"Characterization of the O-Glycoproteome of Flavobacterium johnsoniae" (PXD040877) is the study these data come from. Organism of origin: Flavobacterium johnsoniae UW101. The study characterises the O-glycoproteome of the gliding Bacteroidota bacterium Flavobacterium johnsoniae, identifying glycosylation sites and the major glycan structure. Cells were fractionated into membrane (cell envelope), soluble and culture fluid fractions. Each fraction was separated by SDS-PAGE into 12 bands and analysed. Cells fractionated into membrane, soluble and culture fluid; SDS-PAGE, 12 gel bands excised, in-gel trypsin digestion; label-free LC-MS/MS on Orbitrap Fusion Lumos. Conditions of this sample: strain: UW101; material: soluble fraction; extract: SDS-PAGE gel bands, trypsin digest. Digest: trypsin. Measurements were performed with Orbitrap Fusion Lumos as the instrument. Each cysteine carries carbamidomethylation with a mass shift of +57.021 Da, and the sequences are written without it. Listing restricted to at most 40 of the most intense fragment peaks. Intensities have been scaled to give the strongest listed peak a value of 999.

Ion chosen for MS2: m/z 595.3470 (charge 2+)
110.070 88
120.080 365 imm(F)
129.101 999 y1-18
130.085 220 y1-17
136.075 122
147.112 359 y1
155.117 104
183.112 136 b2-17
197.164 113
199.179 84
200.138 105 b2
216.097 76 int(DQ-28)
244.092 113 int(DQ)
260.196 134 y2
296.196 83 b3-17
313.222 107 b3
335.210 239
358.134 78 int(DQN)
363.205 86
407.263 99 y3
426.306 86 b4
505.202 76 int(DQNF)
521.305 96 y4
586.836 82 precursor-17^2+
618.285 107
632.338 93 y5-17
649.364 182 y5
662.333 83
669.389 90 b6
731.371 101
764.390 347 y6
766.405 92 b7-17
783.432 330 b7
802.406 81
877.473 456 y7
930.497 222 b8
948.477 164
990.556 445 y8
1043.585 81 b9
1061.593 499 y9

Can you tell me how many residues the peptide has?
It contains 10 residues.

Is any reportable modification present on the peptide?
No modifications to list.

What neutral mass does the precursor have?
Multiplying (m/z − 1.00728) by 2 gives a neutral mass of 1188.679 Da.

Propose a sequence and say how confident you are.
KALLDQNFIK (0.99)